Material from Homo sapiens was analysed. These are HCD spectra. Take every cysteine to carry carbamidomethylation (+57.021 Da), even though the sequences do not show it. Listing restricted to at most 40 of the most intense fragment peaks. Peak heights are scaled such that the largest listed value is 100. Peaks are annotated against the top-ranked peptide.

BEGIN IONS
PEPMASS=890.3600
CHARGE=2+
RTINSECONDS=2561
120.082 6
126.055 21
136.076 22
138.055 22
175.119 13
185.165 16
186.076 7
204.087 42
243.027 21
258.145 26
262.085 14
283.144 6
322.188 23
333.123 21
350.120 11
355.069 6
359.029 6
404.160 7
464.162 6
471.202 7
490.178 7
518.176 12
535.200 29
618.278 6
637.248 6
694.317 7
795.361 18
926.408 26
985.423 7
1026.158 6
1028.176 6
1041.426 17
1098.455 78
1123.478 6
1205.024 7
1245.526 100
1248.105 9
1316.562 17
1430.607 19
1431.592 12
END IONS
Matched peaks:
120.082  F immonium
175.119  y1
262.085  M[+15.9949]N internal
322.188  y2
333.123  AM[+15.9949]N internal
350.120  b3
404.160  AM[+15.9949]NA internal
464.162  b4
471.202  b5-CH4SO
518.176  b5-NH3
535.200  b5
694.317  y5
795.361  y6
926.408  y7
1041.426  y8
1098.455  y9
1245.526  y10
1316.562  y11
1430.607  y12
Interpretation: MAM[+15.9949]NAFGDMTNEEFR
Reliability: 70%
Other contenders: M[+15.9949]AMNAFGDMTNEEFR (confidence 25%)
Too few site-determining ions to place the modification firmly.
Organism: Homo sapiens